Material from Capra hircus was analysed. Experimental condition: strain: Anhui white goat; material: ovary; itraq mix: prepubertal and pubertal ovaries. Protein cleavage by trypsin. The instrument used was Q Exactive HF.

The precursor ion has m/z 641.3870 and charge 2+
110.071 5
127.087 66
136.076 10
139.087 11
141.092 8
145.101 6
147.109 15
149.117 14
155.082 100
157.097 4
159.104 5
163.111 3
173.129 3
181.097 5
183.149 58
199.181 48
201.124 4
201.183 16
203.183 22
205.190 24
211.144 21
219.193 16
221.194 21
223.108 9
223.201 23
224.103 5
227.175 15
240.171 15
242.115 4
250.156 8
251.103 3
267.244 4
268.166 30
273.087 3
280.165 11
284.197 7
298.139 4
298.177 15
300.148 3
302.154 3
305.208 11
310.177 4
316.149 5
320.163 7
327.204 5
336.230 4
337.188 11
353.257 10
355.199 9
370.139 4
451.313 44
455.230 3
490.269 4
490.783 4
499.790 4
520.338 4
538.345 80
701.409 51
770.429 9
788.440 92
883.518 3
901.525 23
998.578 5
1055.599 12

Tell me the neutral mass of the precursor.
1280.759 Da = 2 × (m/z − 1.00728).

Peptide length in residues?
9 residues long.

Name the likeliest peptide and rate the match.
ILGPLSYSK(+304.21) - 99%

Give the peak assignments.
788.440 is y4; 538.345 is y2; 701.409 is y3; 199.181 is a2; 451.313 is y1; 268.166 is internal-LGP; 901.525 is y5; 227.175 is b2; 298.177 is internal-PLS; 1055.599 is y7; 280.165 is internal-PLS-H2O; 136.076 is imm Y; 355.199 is internal-GPLS; 770.429 is y4-H2O; 284.197 is b3; 998.578 is y6; 490.783 is y6-H2O^2+; 499.790 is y6^2+; 520.338 is y2-H2O; 883.518 is y5-H2O

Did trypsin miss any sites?
Missed cleavages: none.

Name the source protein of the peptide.
Lumican (LUM, A0A452FV45), residues 301 to 309; number of other genes with the same peptide: 1.